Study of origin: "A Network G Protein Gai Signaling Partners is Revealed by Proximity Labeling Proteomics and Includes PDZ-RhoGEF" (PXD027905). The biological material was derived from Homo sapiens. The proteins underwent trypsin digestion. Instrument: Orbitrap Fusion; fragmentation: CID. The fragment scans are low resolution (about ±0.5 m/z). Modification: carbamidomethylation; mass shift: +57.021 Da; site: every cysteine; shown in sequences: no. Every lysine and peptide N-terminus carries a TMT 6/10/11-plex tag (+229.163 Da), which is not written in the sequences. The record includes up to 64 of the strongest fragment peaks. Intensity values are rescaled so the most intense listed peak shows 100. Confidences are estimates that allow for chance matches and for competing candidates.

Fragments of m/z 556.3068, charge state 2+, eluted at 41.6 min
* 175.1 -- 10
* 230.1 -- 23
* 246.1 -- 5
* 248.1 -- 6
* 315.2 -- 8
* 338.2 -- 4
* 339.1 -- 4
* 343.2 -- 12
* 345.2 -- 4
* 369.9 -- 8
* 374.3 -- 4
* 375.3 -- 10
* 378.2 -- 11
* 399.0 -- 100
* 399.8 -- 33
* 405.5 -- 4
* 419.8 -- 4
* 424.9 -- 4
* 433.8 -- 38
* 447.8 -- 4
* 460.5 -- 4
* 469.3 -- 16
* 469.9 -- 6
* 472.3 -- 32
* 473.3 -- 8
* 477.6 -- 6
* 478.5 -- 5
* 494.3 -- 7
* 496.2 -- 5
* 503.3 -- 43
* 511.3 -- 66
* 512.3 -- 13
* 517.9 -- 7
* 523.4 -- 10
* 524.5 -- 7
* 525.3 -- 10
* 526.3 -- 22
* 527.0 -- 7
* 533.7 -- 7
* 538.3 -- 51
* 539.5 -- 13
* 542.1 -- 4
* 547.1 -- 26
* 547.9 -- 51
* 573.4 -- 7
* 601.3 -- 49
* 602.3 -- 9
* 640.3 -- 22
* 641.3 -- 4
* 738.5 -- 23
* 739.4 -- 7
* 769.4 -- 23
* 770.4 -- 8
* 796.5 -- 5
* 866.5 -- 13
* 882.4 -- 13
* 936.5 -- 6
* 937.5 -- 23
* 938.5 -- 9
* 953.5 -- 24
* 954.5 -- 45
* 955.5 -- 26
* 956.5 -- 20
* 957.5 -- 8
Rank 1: LEEHQAR
Match probability: 99%
Mods: only the fixed ones; Elemental formula: C44[13C]4H79N14[15N]O15; Calculated monoisotopic mass: 1110.5985 Da; Organism: Homo sapiens
Peak identities:
* 175.1 -- 10 (y1)
* 230.1 -- 23 (unassigned)
* 246.1 -- 5 (y2)
* 248.1 -- 6 (unassigned)
* 315.2 -- 8 (a1)
* 338.2 -- 4 (unassigned)
* 339.1 -- 4 (unassigned)
* 343.2 -- 12 (b1)
* 345.2 -- 4 (unassigned)
* 369.9 -- 8 (unassigned)
* 374.3 -- 4 (y3)
* 375.3 -- 10 (unassigned)
* 378.2 -- 11 (unassigned)
* 399.0 -- 100 (unassigned)
* 399.8 -- 33 (unassigned)
* 405.5 -- 4 (unassigned)
* 419.8 -- 4 (unassigned)
* 424.9 -- 4 (unassigned)
* 433.8 -- 38 (b5^2+)
* 447.8 -- 4 (unassigned)
* 460.5 -- 4 (unassigned)
* 469.3 -- 16 (b6^2+)
* 469.9 -- 6 (unassigned)
* 472.3 -- 32 (b2)
* 473.3 -- 8 (b2 isotope)
* 477.6 -- 6 (unassigned)
* 478.5 -- 5 (unassigned)
* 494.3 -- 7 (y4-17)
* 496.2 -- 5 (unassigned)
* 503.3 -- 43 (unassigned)
* 511.3 -- 66 (y4)
* 512.3 -- 13 (y4 isotope)
* 517.9 -- 7 (unassigned)
* 523.4 -- 10 (unassigned)
* 524.5 -- 7 (unassigned)
* 525.3 -- 10 (unassigned)
* 526.3 -- 22 (unassigned)
* 527.0 -- 7 (unassigned)
* 533.7 -- 7 (unassigned)
* 538.3 -- 51 (unassigned)
* 539.5 -- 13 (unassigned)
* 542.1 -- 4 (unassigned)
* 547.1 -- 26 (unassigned)
* 547.9 -- 51 (unassigned)
* 573.4 -- 7 (a3)
* 601.3 -- 49 (b3)
* 602.3 -- 9 (b3 isotope)
* 640.3 -- 22 (y5)
* 641.3 -- 4 (y5 isotope)
* 738.5 -- 23 (b4)
* 739.4 -- 7 (b4 isotope)
* 769.4 -- 23 (y6)
* 770.4 -- 8 (y6 isotope)
* 796.5 -- 5 (unassigned)
* 866.5 -- 13 (b5)
* 882.4 -- 13 (unassigned)
* 936.5 -- 6 (unassigned)
* 937.5 -- 23 (b6)
* 938.5 -- 9 (b6 isotope)
* 953.5 -- 24 (unassigned)
* 954.5 -- 45 (unassigned)
* 955.5 -- 26 (unassigned)
* 956.5 -- 20 (unassigned)
* 957.5 -- 8 (unassigned)